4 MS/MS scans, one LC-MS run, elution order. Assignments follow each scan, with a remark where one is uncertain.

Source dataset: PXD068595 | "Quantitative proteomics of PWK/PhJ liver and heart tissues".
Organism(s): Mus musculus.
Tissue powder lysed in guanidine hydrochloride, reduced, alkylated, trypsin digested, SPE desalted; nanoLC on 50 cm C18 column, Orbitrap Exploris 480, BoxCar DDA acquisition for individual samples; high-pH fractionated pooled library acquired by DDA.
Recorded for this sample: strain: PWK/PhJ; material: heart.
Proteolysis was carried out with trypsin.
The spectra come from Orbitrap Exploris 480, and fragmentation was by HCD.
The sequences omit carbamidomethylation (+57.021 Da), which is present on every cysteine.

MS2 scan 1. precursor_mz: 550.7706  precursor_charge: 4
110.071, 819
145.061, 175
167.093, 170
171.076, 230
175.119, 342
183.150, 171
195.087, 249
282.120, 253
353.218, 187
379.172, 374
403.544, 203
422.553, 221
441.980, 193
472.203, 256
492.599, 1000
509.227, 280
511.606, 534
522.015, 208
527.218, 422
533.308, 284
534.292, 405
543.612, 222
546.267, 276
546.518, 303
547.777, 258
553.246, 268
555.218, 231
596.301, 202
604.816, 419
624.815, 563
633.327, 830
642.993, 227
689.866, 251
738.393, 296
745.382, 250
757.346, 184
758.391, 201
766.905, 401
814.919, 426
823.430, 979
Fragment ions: 492.599: y14^3+, 823.430: y16^2+, 633.327: y12^2+, 110.071: imm. H, 624.815: y12-NH3^2+, 511.606: y15^3+, 814.919: y16-NH3^2+, 527.218: a6, 604.816: y11^2+, 766.905: y15^2+, 175.119: y1, 546.518: prec-NH3^4+, 738.393: y14^2+, 546.267: prec-H2O^4+, 547.777: y10-NH3^2+, 282.120: int(SGH), 689.866: y13^2+, 195.087: int(GH), 555.218: b6, 171.076: int(P[+15.9949]G), 642.993: y19^3+, 422.553: y12^3+, 522.015: y21^4+, 403.544: y11^3+, 596.301: y11-NH3^2+, 758.391: y15-NH3^2+, 145.061: a2, 167.093: int(GH-CO)
Candidate peptides:
1) DGTSGHP[+15.9949]GPIGPP[+15.9949]GPRGNRGER | very weak, 35%
2) another sequence or form | moderate, 65%

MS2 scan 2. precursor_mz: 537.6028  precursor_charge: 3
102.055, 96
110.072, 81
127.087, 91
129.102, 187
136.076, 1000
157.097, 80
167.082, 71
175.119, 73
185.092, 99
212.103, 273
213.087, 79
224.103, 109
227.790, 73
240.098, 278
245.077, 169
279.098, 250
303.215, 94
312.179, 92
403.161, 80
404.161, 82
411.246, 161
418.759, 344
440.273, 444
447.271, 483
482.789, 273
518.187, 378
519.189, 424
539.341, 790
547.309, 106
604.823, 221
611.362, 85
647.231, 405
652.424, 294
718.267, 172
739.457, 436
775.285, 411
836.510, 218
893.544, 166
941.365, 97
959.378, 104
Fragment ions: 136.076: imm. Y, 539.341: y4, 447.271: y8^2+, 440.273: y3, 739.457: y6, 775.285: b7, 647.231: b5, 518.187: b4, 418.759: y7^2+, 652.424: y5, 240.098: b2, 212.103: a2, 482.789: y9^2+, 279.098: int(YD), 604.823: y11^2+, 836.510: y7, 129.102: y1-H2O, 718.267: b6, 245.077: int(DE), 547.309: y10^2+, 959.378: b9, 185.092: int(PS), 941.365: b9-H2O, 102.055: imm. E, 303.215: y2, 110.072: imm. H, 403.161: b3, 157.097: int(PS-CO), 167.082: int(PS-H2O)
Candidate peptides:
1) QE[-18.0106]YDEAGPSIVHRK | strong, 85%
2) another sequence or form | very weak, 15%
Intensity explained: 85%
Order not shown by the fragments: Q1-E2, R13-K14

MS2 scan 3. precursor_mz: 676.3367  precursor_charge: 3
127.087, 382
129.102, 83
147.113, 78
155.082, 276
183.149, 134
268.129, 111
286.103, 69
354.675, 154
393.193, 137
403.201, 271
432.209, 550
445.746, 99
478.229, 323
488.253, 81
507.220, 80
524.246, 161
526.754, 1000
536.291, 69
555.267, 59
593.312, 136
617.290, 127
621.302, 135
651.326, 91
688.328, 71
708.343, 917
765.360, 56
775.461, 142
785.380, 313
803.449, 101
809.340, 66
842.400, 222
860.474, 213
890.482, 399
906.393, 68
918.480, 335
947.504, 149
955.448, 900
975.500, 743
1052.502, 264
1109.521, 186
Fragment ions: 526.754: y11^2+, 708.343: b8, 955.448: y10, 975.500: b11, 432.209: y4, 890.482: a10, 127.087: int(GP-CO), 918.480: b10, 478.229: y10^2+, 785.380: y8, 155.082: int(GP), 403.201: b9^2+, 1052.502: y11, 842.400: y9, 1109.521: y12, 524.246: int(P[+15.9949]GPAGQ), 354.675: b8^2+, 947.504: a11, 393.193: y8^2+, 617.290: y6, 268.129: int(GPP[+15.9949]), 651.326: b7, 129.102: y1-H2O, 488.253: b11^2+, 147.113: y1, 688.328: y7, 536.291: int(PRGPAG), 286.103: int(P[+15.9949]GD), 555.267: y12^2+
Candidate peptides:
1) DGPRGPAGPIGPP[+15.9949]GPAGQP[+15.9949]GDK | moderate, 75%
2) another sequence or form | very weak, 25%

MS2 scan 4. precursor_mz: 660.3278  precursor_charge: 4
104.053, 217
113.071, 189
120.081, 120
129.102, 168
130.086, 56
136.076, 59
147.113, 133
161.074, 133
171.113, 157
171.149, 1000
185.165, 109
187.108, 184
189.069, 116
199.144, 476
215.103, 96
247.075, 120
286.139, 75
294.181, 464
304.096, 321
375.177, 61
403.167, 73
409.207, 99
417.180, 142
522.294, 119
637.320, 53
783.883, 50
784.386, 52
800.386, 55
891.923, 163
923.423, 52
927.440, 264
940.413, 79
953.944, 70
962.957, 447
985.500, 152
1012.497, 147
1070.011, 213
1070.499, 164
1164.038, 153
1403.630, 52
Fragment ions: 171.149: a2, 199.144: b2, 294.181: y2, 962.957: y16^2+, 304.096: int(GMD), 927.440: y15^2+, 104.053: imm. M, 1070.011: y18^2+, 187.108: int(DV-CO), 129.102: y1-H2O, 891.923: y14^2+, 171.113: int(IG), 1164.038: y20^2+, 985.500: y8, 1012.497: y17^2+, 417.180: int(IGMD), 147.113: y1, 161.074: int(GM-CO), 247.075: int(MD), 120.081: imm. F, 522.294: y4, 189.069: int(GM), 409.207: y3, 215.103: int(DV), 286.139: int(DVA), 403.167: int(GMDV), 136.076: imm. Y, 130.086: y1-NH3, 800.386: y6, 637.320: y5, 784.386: y12^2+ isotope, 783.883: y12^2+
Candidate peptides:
1) VVIGMDVAASEFYRN[+0.9840]GKYDLDFK | strong, 95%
Intensity explained: 89%
Protein match: Beta-enolase (Eno3, P21550)
Protein's organism: Mus musculus
Order not shown by the fragments: G4-M5, S10-E11, F12-N15, G16-K17